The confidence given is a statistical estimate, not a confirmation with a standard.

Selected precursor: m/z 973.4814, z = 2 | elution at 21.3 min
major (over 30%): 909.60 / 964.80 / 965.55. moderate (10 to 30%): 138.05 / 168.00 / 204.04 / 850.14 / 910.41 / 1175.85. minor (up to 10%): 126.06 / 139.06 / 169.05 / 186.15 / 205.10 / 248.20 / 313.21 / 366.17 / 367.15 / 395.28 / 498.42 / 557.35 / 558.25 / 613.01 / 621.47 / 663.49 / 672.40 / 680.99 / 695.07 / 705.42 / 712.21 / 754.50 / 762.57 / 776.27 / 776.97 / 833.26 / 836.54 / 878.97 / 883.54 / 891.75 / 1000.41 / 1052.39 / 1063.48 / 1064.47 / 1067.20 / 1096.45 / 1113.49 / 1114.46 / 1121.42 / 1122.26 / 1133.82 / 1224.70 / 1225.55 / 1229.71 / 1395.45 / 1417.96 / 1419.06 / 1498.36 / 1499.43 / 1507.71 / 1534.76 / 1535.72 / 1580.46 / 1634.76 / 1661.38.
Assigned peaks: 248.20 (y2 +TK) | 395.28 (y3 +F) | 558.25 (y4 +Y) | 705.42 (y5 +F) | 833.26 (y6 +Q) | 1063.48 (y8 +TE) | 313.21 (b2 +RR) | 754.50 (b6) | 883.54 (b7 +E) | 1113.49 (b9 +TE) | 850.14 (b13++) | 366.17 (b3-H2O) | 1096.45 (b9-NH3) | 1224.70 (b10-NH3) | 1534.76 (b12-NH3) | 964.80 (p-H2O++) | 1064.47 (y8 isotope) | 1114.46 (b9 isotope) | 1225.55 (b10-NH3 isotope) | 1535.72 (b12-NH3 isotope)
Top hit: RRANQQETEQFYFTK [almost certain, 99%]
Modifications: none
Molecular formula: C85H128N26O27
Share of listed intensity explained: 27%
Backbone bonds with an ion: 8 of 14

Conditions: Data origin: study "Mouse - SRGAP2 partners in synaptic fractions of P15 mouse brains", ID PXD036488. Taxon: Mus musculus. Conditions of this sample: strain: Swiss; material: brain synaptic membrane fraction; time: postnatal day 15; extract: co-immunoprecipitation, on-bead tryptic digest. Proteins were subjected to digestion with trypsin. Peptides were fragmented with HCD and the spectra were recorded on Orbitrap Fusion. Fragment masses are of low resolution, good to about 0.5 m/z.